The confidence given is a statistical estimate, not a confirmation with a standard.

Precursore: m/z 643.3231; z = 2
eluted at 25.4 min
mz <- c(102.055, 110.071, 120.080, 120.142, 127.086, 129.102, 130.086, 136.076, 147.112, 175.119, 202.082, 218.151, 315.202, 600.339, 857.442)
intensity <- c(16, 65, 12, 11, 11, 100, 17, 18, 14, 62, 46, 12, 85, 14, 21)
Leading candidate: NSNIEQGEVPAK 99%
Elemental formula: C53H88N16O21
Monoisotopic mass: 1284.6310 Da
Error: +0.5 ppm
Bonds covered: 6 of 11
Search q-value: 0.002
Source protein: WW domain-containing protein (DPMN_014316, A0A9D4N961)
Protein positions: 672-683
Residues the ladder does not order: N1-S2, N3-I4, E5-Q6, G7-V9
Labelled peaks:
102.055,Imm-E
129.102,y1-H2O
130.086,y1-NH3
147.112,y1
202.082,b2
218.151,y2
315.202,y3
600.339,y6
857.442,y8

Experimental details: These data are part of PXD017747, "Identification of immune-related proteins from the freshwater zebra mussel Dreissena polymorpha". Sample species: Dreissena polymorpha. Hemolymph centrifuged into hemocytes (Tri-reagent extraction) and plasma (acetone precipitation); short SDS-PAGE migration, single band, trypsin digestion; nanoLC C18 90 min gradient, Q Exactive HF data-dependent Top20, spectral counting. The peptides come from proteins digested with trypsin. For these measurements the instrument was Q Exactive HF.